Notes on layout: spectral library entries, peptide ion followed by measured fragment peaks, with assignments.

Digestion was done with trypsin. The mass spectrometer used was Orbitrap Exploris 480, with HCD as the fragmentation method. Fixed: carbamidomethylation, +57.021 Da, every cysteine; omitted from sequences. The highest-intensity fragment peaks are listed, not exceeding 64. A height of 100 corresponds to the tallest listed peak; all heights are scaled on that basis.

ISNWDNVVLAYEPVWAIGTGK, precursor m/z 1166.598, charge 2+
129.102	7	y_1-H2O
159.092	7	Imm-W
297.156	7	b_3-H2O
315.167	13	b_3
362.204	42	y_4
416.156	10	internal NWD
454.245	8	internal PVWA
473.253	11	a_4
475.288	22	y_5
501.242	8	b_4
503.188	9	internal SNWD
546.326	29	y_6
567.328	7	internal PVWAI
616.275	14	b_5
629.263	10	?
699.273	15	?
713.288	18	b_6-NH3
716.300	22	?
727.885	23	?
730.313	13	b_6
732.407	29	y_7
784.369	14	?
794.345	11	?
795.332	13	?
798.345	12	?
801.390	10	a_7
811.373	10	b_7-H2O
812.358	33	b_7-NH3
815.372	10	?
829.385	46	b_7
887.466	8	?
890.087	10	?
890.423	10	?
893.416	7	?
894.405	10	?
896.094	11	?
896.415	9	?
911.431	27	b_8-NH3
928.519	80	y_9
930.484	13	?
982.465	8	?
1000.536	9	?
1024.512	10	b_9-NH3
1033.177	13	?
1033.510	21	?
1033.837	8	?
1041.537	12	b_9
1057.571	44	y_10
1095.558	10	b_10-NH3
1112.571	13	b_10
1179.064	7	?
1220.633	71	y_11
1291.669	87	y_12
1335.109	7	?
1343.652	9	?
1344.112	8	?
1404.755	100	y_13
1454.766	54	?
1503.822	88	y_14
1602.880	10	y_15
1603.870	11	y_15 isotope
1716.938	9	y_16
1717.920	11	?
1831.975	10	y_17
How sure: 90%

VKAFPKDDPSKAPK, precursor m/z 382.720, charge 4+
101.108	3	Imm-K
102.055	4	?
110.072	6	?
120.081	6	Imm-F
121.633	3	?
125.746	3	?
129.103	100	y_1-H2O
130.086	5	y_1-NH3
136.076	5	?
143.342	2	?
147.113	9	y_1
183.112	3	?
188.194	3	?
191.118	10	?
213.641	3	y_4-NH3++
226.156	10	y_2-H2O
228.170	4	b_2
231.122	4	?
244.166	20	y_2
248.853	3	?
305.190	12	y_6-H2O++
305.688	4	?
314.195	56	y_6++
318.127	4	?
341.188	3	?
348.833	3	?
361.534	5	y_10+++
372.152	3	?
374.960	4	?
375.205	4	?
378.467	6	precursor-NH3++++
393.195	5	?
401.710	12	?
434.232	6	y_12+++
443.301	4	y_4
451.243	22	b_8++
456.206	17	internal PKDD
457.216	5	?
471.259	7	?
476.929	6	y_13+++
477.268	11	?
493.279	3	y_9++
530.329	9	y_5
532.789	5	y_10-H2O++
535.276	3	?
541.795	19	y_10++
603.270	4	?
627.380	10	y_6
650.846	6	y_12++
674.312	14	?
802.406	5	?
857.439	3	y_8
1200.426	3	?
How sure: 99%

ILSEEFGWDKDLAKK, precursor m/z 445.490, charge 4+
102.055	20	Imm-E
110.071	7	?
120.081	100	Imm-F
126.055	7	?
129.103	68	y_1-H2O
130.087	13	y_1-NH3
136.076	14	?
147.113	31	y_1
154.050	7	?
159.092	14	Imm-W
167.056	7	?
171.077	11	?
173.129	11	internal LS-CO
175.119	8	?
185.165	12	?
189.087	50	internal SE-CO
199.181	58	a_2
201.124	12	internal LS
203.103	8	?
213.160	8	?
217.082	38	internal SE
217.134	8	?
227.176	21	b_2
231.114	10	?
233.132	7	?
233.165	6	?
249.124	7	?
275.208	9	y_2
341.018	14	?
346.125	13	internal SEE
346.245	7	y_3
358.139	8	?
359.029	59	?
380.456	7	?
409.246	10	y_7++
425.233	10	?
429.089	17	?
459.208	6	internal LSEE
459.330	8	y_4
474.589	9	?
480.268	7	?
502.282	12	y_8++
530.793	48	y_9++
536.285	6	?
537.294	7	?
554.303	10	?
558.304	10	?
574.361	8	y_5
604.329	40	y_10++
629.406	7	?
630.359	8	?
637.344	11	?
637.844	13	?
659.846	24	y_11-H2O++
668.850	49	y_11++
678.351	19	?
702.456	8	y_6
724.367	8	y_12-H2O++
733.372	23	y_12++
768.374	6	y_13-NH3++
776.888	41	y_13++
817.484	14	y_7
1060.580	9	y_9
1061.568	7	?
How sure: 99%